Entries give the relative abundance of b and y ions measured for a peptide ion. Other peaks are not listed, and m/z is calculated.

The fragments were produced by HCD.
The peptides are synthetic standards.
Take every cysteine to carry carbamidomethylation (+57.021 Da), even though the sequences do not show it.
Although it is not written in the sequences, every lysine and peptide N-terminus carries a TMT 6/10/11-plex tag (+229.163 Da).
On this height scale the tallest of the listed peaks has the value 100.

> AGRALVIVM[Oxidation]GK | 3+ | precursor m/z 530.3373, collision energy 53
mz = 257.669; intensity = 100; assignment = b3^2
mz = 293.187; intensity = 39; assignment = b4^2
mz = 301.207; intensity = 31; assignment = b1
mz = 349.729; intensity = 69; assignment = b5^2
mz = 358.229; intensity = 25; assignment = b2
mz = 376.276; intensity = 61; assignment = y1
mz = 399.263; intensity = 67; assignment = b6^2
mz = 433.297; intensity = 90; assignment = y2
mz = 455.805; intensity = 24; assignment = b7^2
mz = 505.340; intensity = 8; assignment = b8^2
mz = 514.330; intensity = 20; assignment = b3
mz = 585.367; intensity = 12; assignment = b4
mz = 698.451; intensity = 25; assignment = b5
mz = 797.519; intensity = 24; assignment = b6
mz = 910.604; intensity = 8; assignment = b7
mz = 1213.729; intensity = 4; assignment = b10

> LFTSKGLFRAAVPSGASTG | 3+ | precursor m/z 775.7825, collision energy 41
mz = 177.087; intensity = 100; assignment = y2
mz = 264.119; intensity = 17; assignment = y3
mz = 343.254; intensity = 92; assignment = b1
mz = 490.323; intensity = 36; assignment = b2
mz = 518.334; intensity = 18; assignment = b5^2
mz = 546.845; intensity = 17; assignment = b6^2
mz = 576.262; intensity = 27; assignment = y7
mz = 591.370; intensity = 17; assignment = b3
mz = 603.387; intensity = 47; assignment = b7^2
mz = 676.921; intensity = 27; assignment = b8^2
mz = 678.402; intensity = 9; assignment = b4
mz = 754.971; intensity = 22; assignment = b9^2
mz = 790.490; intensity = 26; assignment = b10^2
mz = 826.008; intensity = 78; assignment = b11^2
mz = 875.543; intensity = 50; assignment = b12^2
mz = 918.512; intensity = 8; assignment = y17^2
mz = 967.585; intensity = 12; assignment = b14^2
mz = 992.047; intensity = 9; assignment = y18^2
mz = 996.096; intensity = 50; assignment = b15^2
mz = 1031.614; intensity = 17; assignment = b16^2
mz = 1290.680; intensity = 7; assignment = y14

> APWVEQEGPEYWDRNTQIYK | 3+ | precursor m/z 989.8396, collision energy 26
mz = 301.207; intensity = 97; assignment = b1
mz = 376.276; intensity = 14; assignment = y1
mz = 539.339; intensity = 15; assignment = y2
mz = 576.340; intensity = 100; assignment = y7^2
mz = 584.339; intensity = 10; assignment = b3
mz = 633.854; intensity = 7; assignment = y8^2
mz = 683.408; intensity = 9; assignment = b4
mz = 726.893; intensity = 9; assignment = y9^2
mz = 780.482; intensity = 6; assignment = y4
mz = 808.425; intensity = 16; assignment = y10^2
mz = 812.450; intensity = 22; assignment = b5
mz = 881.529; intensity = 7; assignment = y5
mz = 921.473; intensity = 12; assignment = y12^2
mz = 949.984; intensity = 67; assignment = y13^2
mz = 995.572; intensity = 5; assignment = y6
mz = 1014.505; intensity = 11; assignment = y14^2
mz = 1043.995; intensity = 7; assignment = b15^2
mz = 1069.552; intensity = 26; assignment = b7
mz = 1143.055; intensity = 17; assignment = y16^2
mz = 1192.590; intensity = 10; assignment = y17^2
mz = 1215.090; intensity = 7; assignment = b18^2
mz = 1296.621; intensity = 8; assignment = b19^2
mz = 1334.156; intensity = 64; assignment = y19^2
mz = 1352.668; intensity = 6; assignment = b10

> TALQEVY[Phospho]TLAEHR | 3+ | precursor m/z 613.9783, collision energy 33
mz = 175.119; intensity = 22; assignment = y1
mz = 256.632; intensity = 3; assignment = y4^2
mz = 312.178; intensity = 38; assignment = y2
mz = 331.218; intensity = 4; assignment = b1
mz = 363.698; intensity = 4; assignment = y6^2
mz = 402.255; intensity = 35; assignment = b2
mz = 441.220; intensity = 25; assignment = y3
mz = 485.213; intensity = 17; assignment = y7^2
mz = 512.258; intensity = 62; assignment = y4
mz = 515.339; intensity = 81; assignment = b3
mz = 534.747; intensity = 23; assignment = y8^2
mz = 625.342; intensity = 34; assignment = y5
mz = 643.398; intensity = 71; assignment = b4
mz = 726.389; intensity = 55; assignment = y6
mz = 772.440; intensity = 100; assignment = b5
mz = 871.509; intensity = 27; assignment = b6
mz = 969.419; intensity = 71; assignment = y7
mz = 1068.487; intensity = 14; assignment = y8
mz = 1114.538; intensity = 6; assignment = b7
mz = 1215.586; intensity = 4; assignment = b8

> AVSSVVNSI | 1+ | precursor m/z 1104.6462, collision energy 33
mz = 219.134; intensity = 1; assignment = y2
mz = 301.207; intensity = 39; assignment = b1
mz = 333.177; intensity = 2; assignment = y3
mz = 400.276; intensity = 49; assignment = b2
mz = 487.308; intensity = 35; assignment = b3
mz = 574.340; intensity = 87; assignment = b4
mz = 673.408; intensity = 100; assignment = b5
mz = 772.477; intensity = 66; assignment = b6
mz = 886.520; intensity = 34; assignment = b7
mz = 973.552; intensity = 15; assignment = b8

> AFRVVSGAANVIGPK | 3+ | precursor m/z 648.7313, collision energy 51
mz = 237.168; intensity = 16; assignment = y2^2
mz = 301.207; intensity = 35; assignment = b1
mz = 302.692; intensity = 20; assignment = b3^2
mz = 352.226; intensity = 2; assignment = b4^2
mz = 376.276; intensity = 100; assignment = y1
mz = 401.760; intensity = 4; assignment = b5^2
mz = 445.276; intensity = 4; assignment = b6^2
mz = 448.276; intensity = 24; assignment = b2
mz = 473.328; intensity = 54; assignment = y2
mz = 473.787; intensity = 24; assignment = b7^2
mz = 509.306; intensity = 36; assignment = b8^2
mz = 530.350; intensity = 79; assignment = y3
mz = 544.824; intensity = 22; assignment = b9^2
mz = 601.846; intensity = 29; assignment = b10^2
mz = 604.377; intensity = 12; assignment = b3
mz = 643.434; intensity = 21; assignment = y4
mz = 703.445; intensity = 2; assignment = b4
mz = 802.514; intensity = 2; assignment = b5
mz = 946.567; intensity = 8; assignment = b7
mz = 1017.604; intensity = 9; assignment = b8
mz = 1088.641; intensity = 6; assignment = b9
mz = 1202.684; intensity = 13; assignment = b10

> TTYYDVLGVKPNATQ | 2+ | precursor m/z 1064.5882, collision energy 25
mz = 248.124; intensity = 2; assignment = y2
mz = 331.218; intensity = 15; assignment = b1
mz = 432.266; intensity = 13; assignment = b2
mz = 530.257; intensity = 62; assignment = y5
mz = 595.329; intensity = 18; assignment = b3
mz = 758.392; intensity = 19; assignment = b4
mz = 799.963; intensity = 100; assignment = b10^2
mz = 848.490; intensity = 3; assignment = b11^2
mz = 873.419; intensity = 66; assignment = b5
mz = 887.515; intensity = 57; assignment = y6
mz = 899.483; intensity = 1; assignment = y14^2
mz = 905.511; intensity = 19; assignment = b12^2
mz = 941.030; intensity = 40; assignment = b13^2
mz = 972.488; intensity = 27; assignment = b6
mz = 986.583; intensity = 10; assignment = y7
mz = 991.554; intensity = 72; assignment = b14^2
mz = 1043.605; intensity = 48; assignment = y8
mz = 1085.572; intensity = 43; assignment = b7
mz = 1142.593; intensity = 11; assignment = b8
mz = 1156.689; intensity = 21; assignment = y9
mz = 1241.661; intensity = 29; assignment = b9
mz = 1255.757; intensity = 30; assignment = y10
mz = 1370.784; intensity = 7; assignment = y11
mz = 1533.847; intensity = 5; assignment = y12
mz = 1598.919; intensity = 14; assignment = b10
mz = 1696.911; intensity = 2; assignment = y13

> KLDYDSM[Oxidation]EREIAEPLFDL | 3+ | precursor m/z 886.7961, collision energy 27
mz = 132.102; intensity = 8; assignment = y1
mz = 247.129; intensity = 28; assignment = y2
mz = 394.197; intensity = 20; assignment = y3
mz = 408.273; intensity = 32; assignment = b3^2
mz = 489.805; intensity = 4; assignment = b4^2
mz = 547.318; intensity = 32; assignment = b5^2
mz = 604.334; intensity = 44; assignment = y5
mz = 664.352; intensity = 8; assignment = b7^2
mz = 804.414; intensity = 8; assignment = y7
mz = 815.539; intensity = 8; assignment = b3
mz = 927.987; intensity = 8; assignment = b11^2
mz = 963.506; intensity = 20; assignment = b12^2
mz = 1028.027; intensity = 100; assignment = b13^2
mz = 1076.553; intensity = 4; assignment = b14^2
mz = 1133.095; intensity = 72; assignment = b15^2
mz = 1206.630; intensity = 16; assignment = b16^2
mz = 1264.143; intensity = 12; assignment = b17^2

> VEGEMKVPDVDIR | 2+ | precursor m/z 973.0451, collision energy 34
mz = 175.119; intensity = 13; assignment = y1
mz = 288.203; intensity = 100; assignment = y2
mz = 329.239; intensity = 13; assignment = b1
mz = 403.230; intensity = 2; assignment = y3
mz = 458.281; intensity = 10; assignment = b2
mz = 502.298; intensity = 28; assignment = y4
mz = 515.303; intensity = 3; assignment = b3
mz = 566.825; intensity = 2; assignment = b6^2
mz = 616.360; intensity = 6; assignment = b7^2
mz = 644.345; intensity = 5; assignment = b4
mz = 651.376; intensity = 2; assignment = y9^2
mz = 714.378; intensity = 11; assignment = y6
mz = 722.400; intensity = 6; assignment = b9^2
mz = 744.408; intensity = 5; assignment = y11^2
mz = 775.386; intensity = 2; assignment = b5
mz = 813.446; intensity = 3; assignment = y7
mz = 829.447; intensity = 6; assignment = b11^2
mz = 885.989; intensity = 3; assignment = b12^2
mz = 1132.644; intensity = 8; assignment = b6
mz = 1231.712; intensity = 8; assignment = b7
mz = 1443.792; intensity = 6; assignment = b9
mz = 1657.887; intensity = 3; assignment = b11

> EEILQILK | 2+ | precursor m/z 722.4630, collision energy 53
mz = 359.213; intensity = 53; assignment = b1
mz = 376.276; intensity = 21; assignment = y1
mz = 488.255; intensity = 100; assignment = b2
mz = 489.360; intensity = 11; assignment = y2
mz = 601.339; intensity = 32; assignment = b3
mz = 602.444; intensity = 3; assignment = y3
mz = 714.424; intensity = 14; assignment = b4
mz = 730.502; intensity = 1; assignment = y4
mz = 842.482; intensity = 6; assignment = b5

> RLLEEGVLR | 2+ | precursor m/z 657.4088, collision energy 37
mz = 175.119; intensity = 100; assignment = y1
mz = 288.203; intensity = 7; assignment = y2
mz = 371.245; intensity = 5; assignment = b4^2
mz = 386.271; intensity = 23; assignment = b1
mz = 387.271; intensity = 4; assignment = y3
mz = 435.766; intensity = 10; assignment = b5^2
mz = 444.293; intensity = 48; assignment = y4
mz = 464.277; intensity = 31; assignment = b6^2
mz = 464.777; intensity = 6; assignment = y8^2
mz = 499.355; intensity = 4; assignment = b2
mz = 513.811; intensity = 18; assignment = b7^2
mz = 570.353; intensity = 24; assignment = b8^2
mz = 573.336; intensity = 32; assignment = y5
mz = 612.439; intensity = 5; assignment = b3
mz = 702.378; intensity = 8; assignment = y6
mz = 741.482; intensity = 23; assignment = b4
mz = 815.462; intensity = 22; assignment = y7
mz = 870.525; intensity = 25; assignment = b5
mz = 927.546; intensity = 33; assignment = b6
mz = 928.546; intensity = 64; assignment = y8
mz = 1026.615; intensity = 33; assignment = b7
mz = 1139.699; intensity = 46; assignment = b8

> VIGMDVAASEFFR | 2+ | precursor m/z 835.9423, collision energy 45
mz = 175.119; intensity = 76; assignment = y1
mz = 322.187; intensity = 13; assignment = y2
mz = 329.239; intensity = 100; assignment = b1
mz = 442.323; intensity = 24; assignment = b2
mz = 469.256; intensity = 21; assignment = y3
mz = 499.344; intensity = 24; assignment = b3
mz = 598.298; intensity = 4; assignment = y4
mz = 630.385; intensity = 8; assignment = b4
mz = 685.330; intensity = 3; assignment = y5
mz = 745.412; intensity = 64; assignment = b5
mz = 756.367; intensity = 4; assignment = y6
mz = 827.405; intensity = 3; assignment = y7
mz = 844.480; intensity = 10; assignment = b6
mz = 915.517; intensity = 6; assignment = b7
mz = 926.473; intensity = 15; assignment = y8

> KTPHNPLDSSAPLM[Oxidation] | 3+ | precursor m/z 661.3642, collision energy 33
mz = 166.053; intensity = 91; assignment = y1
mz = 279.137; intensity = 32; assignment = y2
mz = 294.218; intensity = 2; assignment = b1^2
mz = 344.742; intensity = 3; assignment = b2^2
mz = 376.190; intensity = 100; assignment = y3
mz = 447.227; intensity = 6; assignment = y4
mz = 461.797; intensity = 17; assignment = b4^2
mz = 518.819; intensity = 76; assignment = b5^2
mz = 567.345; intensity = 12; assignment = b6^2
mz = 587.428; intensity = 9; assignment = b1
mz = 623.887; intensity = 21; assignment = b7^2
mz = 681.401; intensity = 69; assignment = b8^2
mz = 688.476; intensity = 8; assignment = b2
mz = 724.917; intensity = 18; assignment = b9^2
mz = 768.433; intensity = 32; assignment = b10^2
mz = 803.951; intensity = 45; assignment = b11^2
mz = 852.478; intensity = 6; assignment = b12^2
mz = 909.020; intensity = 2; assignment = b13^2
mz = 922.587; intensity = 6; assignment = b4
mz = 1036.630; intensity = 13; assignment = b5